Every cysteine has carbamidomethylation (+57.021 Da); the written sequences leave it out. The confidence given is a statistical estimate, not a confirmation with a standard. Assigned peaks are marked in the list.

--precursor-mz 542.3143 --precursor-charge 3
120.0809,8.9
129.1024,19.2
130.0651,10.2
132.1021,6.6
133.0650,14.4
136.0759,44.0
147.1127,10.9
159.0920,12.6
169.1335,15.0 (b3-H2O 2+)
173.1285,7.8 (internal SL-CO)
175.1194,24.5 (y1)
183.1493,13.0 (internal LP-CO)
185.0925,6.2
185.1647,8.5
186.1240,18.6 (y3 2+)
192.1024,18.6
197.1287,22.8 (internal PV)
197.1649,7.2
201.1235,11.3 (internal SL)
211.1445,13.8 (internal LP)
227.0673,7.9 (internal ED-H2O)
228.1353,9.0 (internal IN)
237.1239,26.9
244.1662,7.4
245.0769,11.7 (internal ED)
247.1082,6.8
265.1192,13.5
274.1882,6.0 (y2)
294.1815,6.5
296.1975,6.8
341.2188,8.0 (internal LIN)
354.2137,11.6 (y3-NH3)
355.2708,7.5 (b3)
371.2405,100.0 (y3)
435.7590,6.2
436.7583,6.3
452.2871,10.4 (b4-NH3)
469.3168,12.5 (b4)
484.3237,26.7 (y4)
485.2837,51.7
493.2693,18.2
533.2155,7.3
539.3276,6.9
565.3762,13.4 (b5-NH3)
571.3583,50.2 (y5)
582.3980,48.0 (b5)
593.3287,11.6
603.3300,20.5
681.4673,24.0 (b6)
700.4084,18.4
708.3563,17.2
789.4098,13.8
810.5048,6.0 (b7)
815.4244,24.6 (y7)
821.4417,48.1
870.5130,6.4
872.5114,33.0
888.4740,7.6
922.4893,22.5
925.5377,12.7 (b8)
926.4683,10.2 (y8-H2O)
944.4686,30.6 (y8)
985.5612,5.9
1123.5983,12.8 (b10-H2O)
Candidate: KLINLVEDESLPVR (99%)
Modified residues: none | Backbone bonds with an ion: 11 of 13 | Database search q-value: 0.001 | From protein: Sister chromatid cohesion protein PDS5 (PDS5, Q04264) | Species: Saccharomyces cerevisiae | Specificity: one end was not made by the enzyme | Residues the ladder does not order: K1-I3

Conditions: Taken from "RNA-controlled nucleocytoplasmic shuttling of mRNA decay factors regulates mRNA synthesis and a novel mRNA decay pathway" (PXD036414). Sample from Saccharomyces cerevisiae. Sample conditions: treatment: anti-FLAG pull-down (bait Xrn1-FLAG); extract: SDS-PAGE in-gel tryptic digest. Proteins were subjected to digestion with trypsin. Recorded with HCD fragmentation (instrument: Q Exactive).